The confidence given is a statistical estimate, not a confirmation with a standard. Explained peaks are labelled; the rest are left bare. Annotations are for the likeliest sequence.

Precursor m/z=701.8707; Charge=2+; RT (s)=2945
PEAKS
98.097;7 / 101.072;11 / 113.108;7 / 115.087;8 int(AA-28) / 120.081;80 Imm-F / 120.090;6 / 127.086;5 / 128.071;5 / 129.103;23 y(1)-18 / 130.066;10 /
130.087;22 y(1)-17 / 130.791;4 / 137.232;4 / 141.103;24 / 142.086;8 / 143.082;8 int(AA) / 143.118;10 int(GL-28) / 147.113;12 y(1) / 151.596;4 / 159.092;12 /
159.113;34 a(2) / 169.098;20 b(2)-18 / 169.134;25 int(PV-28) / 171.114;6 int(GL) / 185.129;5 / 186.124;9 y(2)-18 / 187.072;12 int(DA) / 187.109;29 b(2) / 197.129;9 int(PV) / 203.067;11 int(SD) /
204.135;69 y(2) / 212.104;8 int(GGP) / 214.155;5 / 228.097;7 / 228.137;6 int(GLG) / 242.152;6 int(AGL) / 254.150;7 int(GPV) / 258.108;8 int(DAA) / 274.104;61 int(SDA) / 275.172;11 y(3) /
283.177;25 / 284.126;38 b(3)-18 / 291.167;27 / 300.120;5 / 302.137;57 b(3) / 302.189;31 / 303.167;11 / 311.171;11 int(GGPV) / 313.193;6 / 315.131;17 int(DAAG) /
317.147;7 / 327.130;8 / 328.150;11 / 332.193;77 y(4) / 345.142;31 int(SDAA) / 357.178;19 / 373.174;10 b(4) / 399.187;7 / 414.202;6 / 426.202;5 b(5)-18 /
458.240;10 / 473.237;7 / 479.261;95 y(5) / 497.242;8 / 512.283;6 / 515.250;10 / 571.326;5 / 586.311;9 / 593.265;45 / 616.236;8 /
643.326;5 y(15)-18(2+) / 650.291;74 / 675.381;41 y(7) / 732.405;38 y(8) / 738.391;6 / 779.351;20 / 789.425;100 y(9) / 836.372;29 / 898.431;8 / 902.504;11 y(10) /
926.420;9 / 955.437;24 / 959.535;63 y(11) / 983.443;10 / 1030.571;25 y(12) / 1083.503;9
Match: VSDAAGLGGPVFGAGK
Match confidence: 0.99
Elemental formula: C62H99N17O20; Calculated monoisotopic mass: 1401.7252 Da; Precursor mass error: +1.2 ppm; Intensity explained: 66%; Precursor neutral mass: 1401.727 Da; Order not shown by the fragments: V1-S2, P10-V11

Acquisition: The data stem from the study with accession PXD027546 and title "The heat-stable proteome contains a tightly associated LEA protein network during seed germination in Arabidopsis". Derived from Arabidopsis thaliana. Recorded for this sample: strain: Col-0; genotype: wild type; extract: heat-stable protein fraction. The peptides come from proteins digested with trypsin. Fragmentation was carried out by HCD, with Q Exactive HF as the instrument.